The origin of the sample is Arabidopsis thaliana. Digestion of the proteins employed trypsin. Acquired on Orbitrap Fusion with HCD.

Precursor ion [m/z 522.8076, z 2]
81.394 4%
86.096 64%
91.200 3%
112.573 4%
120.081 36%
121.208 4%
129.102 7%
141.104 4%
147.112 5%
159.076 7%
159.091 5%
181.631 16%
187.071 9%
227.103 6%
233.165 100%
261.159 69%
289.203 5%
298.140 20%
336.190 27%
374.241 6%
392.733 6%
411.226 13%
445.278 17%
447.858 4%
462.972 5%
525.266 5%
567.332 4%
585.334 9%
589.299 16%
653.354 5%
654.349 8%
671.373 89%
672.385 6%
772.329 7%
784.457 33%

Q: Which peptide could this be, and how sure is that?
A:
  FIIPEALNK - 99%

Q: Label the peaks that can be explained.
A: y1 (147.112); y4 (445.278); y6^2+ (336.190); y7^2+ (392.733); b2 (261.159); b3 (374.241); b6 (671.373); b7 (784.457); y1-H2O (129.102); y6-NH3 (654.349); b6-H2O (653.354); a2 (233.165); int PE (227.103); int PEA (298.140); int IPEA (411.226); int PEALN (525.266); Imm-L/I (86.096); Imm-F (120.081)